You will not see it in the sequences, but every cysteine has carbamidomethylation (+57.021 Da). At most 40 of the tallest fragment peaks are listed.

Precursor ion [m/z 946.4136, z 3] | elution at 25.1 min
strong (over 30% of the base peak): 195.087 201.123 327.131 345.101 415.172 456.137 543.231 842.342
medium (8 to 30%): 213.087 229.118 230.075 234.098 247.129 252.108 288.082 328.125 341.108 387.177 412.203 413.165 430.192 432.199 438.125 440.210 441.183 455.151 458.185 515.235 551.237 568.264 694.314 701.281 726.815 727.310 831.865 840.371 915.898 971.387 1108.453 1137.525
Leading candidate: HGGYQPSDEHKTDLNPDNLQGGDDLD [good]
Modified residues: none; Mass error: +0.6 ppm; Share of listed intensity explained: 70%; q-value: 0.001; From protein: Creatine kinase B-type (Ckb, Q04447); Location: 97-122; Measured neutral mass: 2836.219 Da; Specificity: one end was not made by the enzyme
Labelled peaks: 247.13 is y2, 195.09 is b2, 252.11 is b3, 415.17 is b4, 543.23 is b5, 727.31 is b7, 842.34 is b8, 971.39 is b9, 1108.45 is b10, 726.82 is b13^2+, 840.37 is b15^2+, 229.12 is y2-18, 701.28 is y7-18, 234.10 is b3-18, 413.17 is b8-17^2+, 831.87 is b15-17^2+, 387.18 is a4, 515.24 is a5, 213.09 is int(PD), 230.08 is int(DN), 288.08 is int(GDD), 327.13 is int(NPD), 345.10 is int(GGDD), 440.21 is int(DLNP), 694.31 is int(PSDEHK)

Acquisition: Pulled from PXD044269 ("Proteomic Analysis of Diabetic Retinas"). The sample analysed here came from Mus musculus. Sample details: strain: C57BL/6J; material: retina; extract: global proteome (no glycan enrichment). The protease used was trypsin. Acquisition details: instrument LTQ Orbitrap Velos, fragmentation HCD.